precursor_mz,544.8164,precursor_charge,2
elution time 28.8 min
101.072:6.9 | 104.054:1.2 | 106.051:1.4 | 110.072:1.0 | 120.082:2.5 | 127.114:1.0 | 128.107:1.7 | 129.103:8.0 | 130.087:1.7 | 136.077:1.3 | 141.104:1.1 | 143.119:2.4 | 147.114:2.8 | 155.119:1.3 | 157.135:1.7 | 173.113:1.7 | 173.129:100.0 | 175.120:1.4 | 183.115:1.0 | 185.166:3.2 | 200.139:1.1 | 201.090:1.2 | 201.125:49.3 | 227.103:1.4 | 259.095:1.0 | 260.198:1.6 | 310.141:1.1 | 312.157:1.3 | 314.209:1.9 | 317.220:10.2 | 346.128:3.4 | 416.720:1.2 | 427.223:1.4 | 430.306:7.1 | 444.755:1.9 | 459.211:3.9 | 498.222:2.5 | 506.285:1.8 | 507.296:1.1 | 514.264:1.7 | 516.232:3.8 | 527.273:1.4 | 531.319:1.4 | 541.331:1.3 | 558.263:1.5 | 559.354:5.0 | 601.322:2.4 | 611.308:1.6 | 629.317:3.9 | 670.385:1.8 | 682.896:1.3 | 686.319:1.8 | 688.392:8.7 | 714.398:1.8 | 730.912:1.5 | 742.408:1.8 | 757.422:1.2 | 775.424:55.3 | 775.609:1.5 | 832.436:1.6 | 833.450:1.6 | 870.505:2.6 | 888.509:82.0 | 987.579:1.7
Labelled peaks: [(147.114, "y1 +K"), (260.198, "y2 +L"), (317.220, "y3 +G"), (430.306, "y4 +L"), (559.354, "y5 +E"), (688.392, "y6 +E"), (775.424, "y7 +S"), (888.509, "y8 +I"), (444.755, "y8++"), (987.579, "y9 +V"), (201.125, "b2 +TV"), (314.209, "b3 +I"), (129.103, "y1-H2O"), (130.087, "y1-NH3"), (670.385, "y6-H2O"), (870.505, "y8-H2O"), (183.115, "b2-H2O"), (173.129, "a2"), (259.095, "internal EE"), (346.128, "internal SEE"), (459.211, "internal ISEE")]
Putative IDs:
- TVISEELGLK - 99%
Modifications: none | Elemental formula: C48H85N11O17 | Monoisotopic mass: 1087.6125 Da | Mass error: +5.3 ppm | Explained intensity: 82% | Precursor neutral mass: 1087.618 Da | Termini: one end was not made by the enzyme | Order not shown by the fragments: none

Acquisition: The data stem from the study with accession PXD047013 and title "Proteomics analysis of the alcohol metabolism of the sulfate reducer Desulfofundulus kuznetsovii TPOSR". The sample analysed here came from Desulfofundulus sp. TPOSR. Sample details: strain: TPOSR (DSM 110707); genome: GCF_011393055.1; material: cells; time: mid-exponential phase. Protein cleavage by trypsin. The spectra come from Orbitrap Exploris 480, and fragmentation was by HCD.